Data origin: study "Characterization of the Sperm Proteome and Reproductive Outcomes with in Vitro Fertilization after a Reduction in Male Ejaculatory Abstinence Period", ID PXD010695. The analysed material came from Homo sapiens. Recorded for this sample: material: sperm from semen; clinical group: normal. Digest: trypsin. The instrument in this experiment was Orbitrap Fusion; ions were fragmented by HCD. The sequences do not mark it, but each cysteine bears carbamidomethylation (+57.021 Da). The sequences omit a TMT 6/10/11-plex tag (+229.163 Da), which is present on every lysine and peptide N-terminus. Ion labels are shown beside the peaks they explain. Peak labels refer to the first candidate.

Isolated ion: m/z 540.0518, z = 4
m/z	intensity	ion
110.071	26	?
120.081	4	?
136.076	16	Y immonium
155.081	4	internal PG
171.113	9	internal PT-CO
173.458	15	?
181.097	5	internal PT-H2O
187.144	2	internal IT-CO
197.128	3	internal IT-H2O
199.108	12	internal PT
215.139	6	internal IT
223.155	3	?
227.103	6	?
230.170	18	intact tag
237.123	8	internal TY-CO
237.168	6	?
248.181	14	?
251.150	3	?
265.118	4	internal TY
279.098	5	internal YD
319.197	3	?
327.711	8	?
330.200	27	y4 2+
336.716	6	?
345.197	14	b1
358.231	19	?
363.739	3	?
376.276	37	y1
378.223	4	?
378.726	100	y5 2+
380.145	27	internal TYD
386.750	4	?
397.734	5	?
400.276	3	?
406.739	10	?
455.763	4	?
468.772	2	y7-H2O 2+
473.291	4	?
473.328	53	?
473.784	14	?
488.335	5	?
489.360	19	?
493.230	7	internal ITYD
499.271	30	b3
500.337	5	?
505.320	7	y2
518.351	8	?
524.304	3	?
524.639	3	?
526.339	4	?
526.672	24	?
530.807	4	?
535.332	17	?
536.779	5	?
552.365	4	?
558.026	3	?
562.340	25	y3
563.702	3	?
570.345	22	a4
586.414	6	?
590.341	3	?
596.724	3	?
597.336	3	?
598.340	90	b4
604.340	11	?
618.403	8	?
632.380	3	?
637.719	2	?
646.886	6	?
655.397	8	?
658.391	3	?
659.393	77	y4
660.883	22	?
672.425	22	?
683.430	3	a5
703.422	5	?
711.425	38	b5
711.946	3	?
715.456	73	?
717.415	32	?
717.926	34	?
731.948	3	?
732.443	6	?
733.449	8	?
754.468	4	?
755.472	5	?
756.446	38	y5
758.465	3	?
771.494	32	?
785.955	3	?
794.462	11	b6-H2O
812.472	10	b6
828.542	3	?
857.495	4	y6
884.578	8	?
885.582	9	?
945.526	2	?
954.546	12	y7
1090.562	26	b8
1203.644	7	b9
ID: DPGVITYDLPTPPGEK, probability 0.99
Modifications: only the fixed ones
Explained intensity: 52%
Protein's organism: Homo sapiens
Precursor neutral mass: 2156.178 Da
Order not fixed by the main ion series: P2-G3, Y7-D8